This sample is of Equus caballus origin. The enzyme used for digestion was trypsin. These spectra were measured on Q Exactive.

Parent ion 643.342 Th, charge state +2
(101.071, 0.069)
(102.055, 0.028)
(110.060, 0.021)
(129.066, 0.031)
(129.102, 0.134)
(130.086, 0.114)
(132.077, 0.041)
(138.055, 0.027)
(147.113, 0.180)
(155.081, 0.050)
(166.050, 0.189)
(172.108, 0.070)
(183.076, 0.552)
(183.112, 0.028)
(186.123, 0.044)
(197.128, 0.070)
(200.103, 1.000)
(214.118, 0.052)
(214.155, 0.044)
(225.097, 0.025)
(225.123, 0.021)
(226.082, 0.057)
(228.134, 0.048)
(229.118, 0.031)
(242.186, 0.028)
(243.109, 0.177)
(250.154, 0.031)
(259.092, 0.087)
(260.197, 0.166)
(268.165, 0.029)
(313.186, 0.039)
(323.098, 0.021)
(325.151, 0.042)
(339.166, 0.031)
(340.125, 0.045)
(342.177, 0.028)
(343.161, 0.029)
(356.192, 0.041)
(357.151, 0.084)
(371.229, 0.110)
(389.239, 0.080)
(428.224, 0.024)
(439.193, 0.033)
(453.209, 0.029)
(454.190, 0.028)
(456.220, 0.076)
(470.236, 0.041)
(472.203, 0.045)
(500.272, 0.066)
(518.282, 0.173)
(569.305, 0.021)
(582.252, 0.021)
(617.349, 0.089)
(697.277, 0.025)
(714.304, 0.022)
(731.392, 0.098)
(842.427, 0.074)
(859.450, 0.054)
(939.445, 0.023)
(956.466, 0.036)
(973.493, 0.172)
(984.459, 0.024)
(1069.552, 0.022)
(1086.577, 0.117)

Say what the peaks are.
147.113	y1+
260.197	y2+
389.239	y3+
518.282	y4+
617.349	y5+
731.392	y6+
859.450	y7+
973.493	y8+
1086.577	y9+
200.103	b2+
313.186	b3+
129.102	y1-H2O+
130.086	y1-NH3+
242.186	y2-H2O+
371.229	y3-H2O+
500.272	y4-H2O+
842.427	y7-NH3+
956.466	y8-NH3+
1069.552	y9-NH3+
183.076	b2-NH3+
172.108	a2+
186.123	internal NV-CO
214.118	internal NV
228.134	internal IN
229.118	internal VE
243.109	internal NQ
259.092	internal EE
325.151	internal NVE-H2O
342.177	internal QNV
343.161	internal NVE
356.192	internal QIN
357.151	internal NQN
456.220	internal NQNV
470.236	internal INQN
472.203	internal NVEE
101.071	imm(Q)
102.055	imm(E)

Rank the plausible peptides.
AQINQNVEELK
Confidence: 99%
Not ruled out: none